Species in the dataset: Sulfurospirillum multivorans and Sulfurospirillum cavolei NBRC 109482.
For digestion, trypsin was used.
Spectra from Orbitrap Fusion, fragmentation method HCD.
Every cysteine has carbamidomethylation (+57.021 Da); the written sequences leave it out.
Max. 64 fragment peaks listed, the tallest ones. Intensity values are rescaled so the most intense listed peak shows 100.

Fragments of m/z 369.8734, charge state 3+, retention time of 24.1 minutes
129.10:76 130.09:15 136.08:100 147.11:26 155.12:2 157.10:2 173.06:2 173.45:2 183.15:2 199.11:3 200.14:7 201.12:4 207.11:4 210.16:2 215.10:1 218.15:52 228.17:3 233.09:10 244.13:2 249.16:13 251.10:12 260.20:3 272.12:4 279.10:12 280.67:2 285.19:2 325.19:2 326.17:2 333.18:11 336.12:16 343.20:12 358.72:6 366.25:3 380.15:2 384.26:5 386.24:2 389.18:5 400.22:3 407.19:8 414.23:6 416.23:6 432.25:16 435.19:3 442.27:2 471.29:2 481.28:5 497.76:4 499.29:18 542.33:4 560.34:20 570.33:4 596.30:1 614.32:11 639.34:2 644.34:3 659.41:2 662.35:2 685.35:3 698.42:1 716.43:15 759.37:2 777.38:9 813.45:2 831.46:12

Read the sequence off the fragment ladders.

The precursor appears at m/z 369.8734 with charge 3+; its neutral mass is 1106.598 Da.

In the y series, reading runs from the C-terminus and begins at water plus a proton (19.018):
y1 147.11: +128.09 = K
y2 218.15: +71.04 = A
y3 333.18: +115.03 = D
y4 432.25: +99.07 = V
y5 560.34: +128.09 = K
y6 659.41: +99.07 = V
y7 716.43: +57.02 = G
y8 831.46: +115.03 = D
From the last y ion to the intact peptide (MH+): 276.15 = maybe L/I + Y; order not shown

From these steps alone: <gap 276.15>DGVKVDAK.

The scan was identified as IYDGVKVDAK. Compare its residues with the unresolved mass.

IY accounts for the 276.15 gap (calc. 276.147).
Peptide mass: 1106.597 Da (calculated).

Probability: 0.99
Explained peaks: 129.10: y1-18; 130.09: y1-17; 136.08: Y immonium; 147.11: y1; 157.10: int. GV; 173.06: int. DG; 200.14: y2-18; 201.12: y2-17; 215.10: int. VD; 218.15: y2; 228.17: int. VK; 249.16: a2; 251.10: int. YD-28; 272.12: int. DGV; 279.10: int. YD; 280.67: y5(2+); 285.19: int. GVK; 333.18: y3; 336.12: int. YDG; 343.20: int. KVD; 358.72: y7(2+); 384.26: int. GVKV; 400.22: int. DGVK; 414.23: y4-18; 416.23: y8(2+); 432.25: y4; 435.19: int. YDGV; 442.27: int. VKVD; 497.76: y9(2+); 542.33: y5-18; 560.34: y5; 659.41: y6; 698.42: y7-18; 716.43: y7; 813.45: y8-18; 831.46: y8